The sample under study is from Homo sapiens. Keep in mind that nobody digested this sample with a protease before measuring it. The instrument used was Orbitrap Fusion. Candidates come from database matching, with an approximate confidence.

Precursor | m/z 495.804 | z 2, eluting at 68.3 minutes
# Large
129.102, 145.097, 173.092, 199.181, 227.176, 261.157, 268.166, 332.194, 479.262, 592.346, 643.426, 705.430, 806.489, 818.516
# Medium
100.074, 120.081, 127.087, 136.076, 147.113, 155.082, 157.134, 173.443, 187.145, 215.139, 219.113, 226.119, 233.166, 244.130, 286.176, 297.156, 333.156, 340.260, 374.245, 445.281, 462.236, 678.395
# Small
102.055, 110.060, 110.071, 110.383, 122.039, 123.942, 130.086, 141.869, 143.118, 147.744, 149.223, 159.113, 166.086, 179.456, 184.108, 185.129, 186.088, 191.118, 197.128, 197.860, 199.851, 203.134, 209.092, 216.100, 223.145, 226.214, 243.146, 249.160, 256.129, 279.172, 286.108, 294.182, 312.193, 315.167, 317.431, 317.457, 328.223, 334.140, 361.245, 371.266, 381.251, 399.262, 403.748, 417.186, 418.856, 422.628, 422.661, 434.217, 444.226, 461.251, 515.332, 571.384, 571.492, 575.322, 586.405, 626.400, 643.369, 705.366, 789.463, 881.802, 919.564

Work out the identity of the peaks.
147.113 = y1, 261.157 = y2, 332.194 = y3, 479.262 = y4, 592.346 = y5, 705.430 = y6, 818.516 = y7, 919.564 = y8, 173.092 = b2, 286.176 = b3, 399.262 = b4, 129.102 = y1-H2O, 130.086 = y1-NH3, 243.146 = y2-H2O, 244.130 = y2-NH3, 315.167 = y3-NH3, 461.251 = y4-H2O, 462.236 = y4-NH3, 575.322 = y5-NH3, 155.082 = b2-H2O, 268.166 = b3-H2O, 381.251 = b4-H2O, 145.097 = a2, 371.266 = a4, 186.088 = AN internal, 187.145 = TL-CO internal, 191.118 = FA-CO internal, 197.128 = TL-H2O internal, 199.181 = LL-CO internal, 215.139 = TL internal, 219.113 = FA internal, 227.176 = LL internal, 328.223 = TLL internal, 333.156 = FAN internal, 340.260 = LLI internal, 374.245 = LIF internal, 445.281 = LIFA internal, 120.081 = immonium F

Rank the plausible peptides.
ATLLIFANK (prob. 99%)

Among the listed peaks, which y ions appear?
y1, y2, y3, y4, y5, y6, y7 and y8.

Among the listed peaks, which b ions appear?
b2, b3 and b4.

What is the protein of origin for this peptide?
ADP-ribosylation factor-like protein 2 (ARL2, P36404), residues 118 to 126.